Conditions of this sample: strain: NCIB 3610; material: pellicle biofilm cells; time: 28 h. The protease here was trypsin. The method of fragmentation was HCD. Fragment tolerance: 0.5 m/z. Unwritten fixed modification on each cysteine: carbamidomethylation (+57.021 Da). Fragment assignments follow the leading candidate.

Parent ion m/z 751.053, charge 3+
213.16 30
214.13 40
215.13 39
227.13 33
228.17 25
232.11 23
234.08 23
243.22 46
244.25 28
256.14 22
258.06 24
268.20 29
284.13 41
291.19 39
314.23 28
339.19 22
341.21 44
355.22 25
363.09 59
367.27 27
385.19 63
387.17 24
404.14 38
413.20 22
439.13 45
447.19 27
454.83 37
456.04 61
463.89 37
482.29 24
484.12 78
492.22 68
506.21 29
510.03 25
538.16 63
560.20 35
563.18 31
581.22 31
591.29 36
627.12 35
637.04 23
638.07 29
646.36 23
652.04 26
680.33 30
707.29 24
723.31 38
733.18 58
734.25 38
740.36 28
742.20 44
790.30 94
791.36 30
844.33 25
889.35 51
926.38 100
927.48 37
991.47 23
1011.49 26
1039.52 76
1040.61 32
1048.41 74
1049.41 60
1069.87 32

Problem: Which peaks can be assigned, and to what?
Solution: 234.08 -> y2+ +SK; 291.19 -> y3+ +G; 404.14 -> y4+ +L; 646.36 -> y6+ +EI; 733.18 -> y7+ +S; 367.27 -> y7++; 790.30 -> y8+ +G; 889.35 -> y9+ +V; 385.19 -> b3+ +DRL; 627.12 -> b5+ +NQ; 314.23 -> b5++; 740.36 -> b6+ +I; 926.38 -> b8+ +EG; 463.89 -> b8++; 1039.52 -> b9+ +I; 387.17 -> y4-NH3+; 1011.49 -> a9+; 791.36 -> y8+ iso1; 927.48 -> b8+ iso1; 1040.61 -> b9+ iso1

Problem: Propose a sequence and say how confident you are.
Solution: DRLNQIEGIYCVGSEILGSK
Chance of being right: 99%

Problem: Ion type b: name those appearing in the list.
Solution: b3, b5, b6, b8 and b9.